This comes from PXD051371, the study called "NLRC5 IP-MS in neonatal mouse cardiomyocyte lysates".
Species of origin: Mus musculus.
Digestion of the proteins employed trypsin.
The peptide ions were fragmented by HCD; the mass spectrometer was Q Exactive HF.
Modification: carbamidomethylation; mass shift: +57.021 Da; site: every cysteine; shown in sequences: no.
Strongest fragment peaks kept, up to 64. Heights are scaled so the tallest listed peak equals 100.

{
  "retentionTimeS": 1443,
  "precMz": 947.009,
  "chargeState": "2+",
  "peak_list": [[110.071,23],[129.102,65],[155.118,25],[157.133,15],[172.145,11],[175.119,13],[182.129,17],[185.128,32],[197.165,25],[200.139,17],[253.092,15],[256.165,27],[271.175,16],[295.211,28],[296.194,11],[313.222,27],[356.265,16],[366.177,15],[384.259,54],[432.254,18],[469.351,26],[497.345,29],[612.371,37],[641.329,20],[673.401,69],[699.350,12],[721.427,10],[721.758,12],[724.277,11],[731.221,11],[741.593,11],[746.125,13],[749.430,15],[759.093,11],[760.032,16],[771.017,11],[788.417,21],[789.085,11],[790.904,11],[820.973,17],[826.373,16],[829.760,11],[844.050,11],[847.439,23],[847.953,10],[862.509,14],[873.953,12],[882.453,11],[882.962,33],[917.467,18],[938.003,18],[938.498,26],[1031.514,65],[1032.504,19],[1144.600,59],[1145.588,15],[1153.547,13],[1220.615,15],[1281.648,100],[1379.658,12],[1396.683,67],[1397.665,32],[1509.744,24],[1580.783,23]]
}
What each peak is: y3 at 432.254, y5 at 673.401, y6 at 788.417, y7 at 917.467, y8 at 1031.514, y9 at 1144.600, y10 at 1281.648, y10^2 at 641.329, y11 at 1396.683, y12 at 1509.744, y13 at 1580.783, y13^2 at 790.904, y14^2 at 847.439, y15^2 at 882.962, b2 at 200.139, b3 at 313.222, b4 at 384.259, b5 at 497.345, b6 at 612.371, b7 at 749.430, b8 at 862.509, b11 at 1220.615, b15^2 at 873.953, y1-H2O at 129.102, y11-NH3 at 1379.658, b2-H2O at 182.129, b3-H2O at 295.211, b3-NH3 at 296.194, a2 at 172.145, a4 at 356.265, a5 at 469.351, parent-H2O^2 at 938.003, parent-NH3^2 at 938.498, internal-AL-CO at 157.133, internal-AL at 185.128, internal-DH at 253.092, internal-ALA at 256.165, internal-IDH at 366.177, imm. H at 110.071
Putative peptide: KALAIDHLNEDQLREK (prob. 0.99)
PTMs: none; Chemical formula: C81H137N25O27; Share of listed intensity explained: 76%; Cleavages seen: 13 of 15; Protein match: Troponin T, cardiac muscle (Tnnt2, P50752); Neutral mass: 1892.003 Da; Order not shown by the fragments: Q12-L13, R14-E15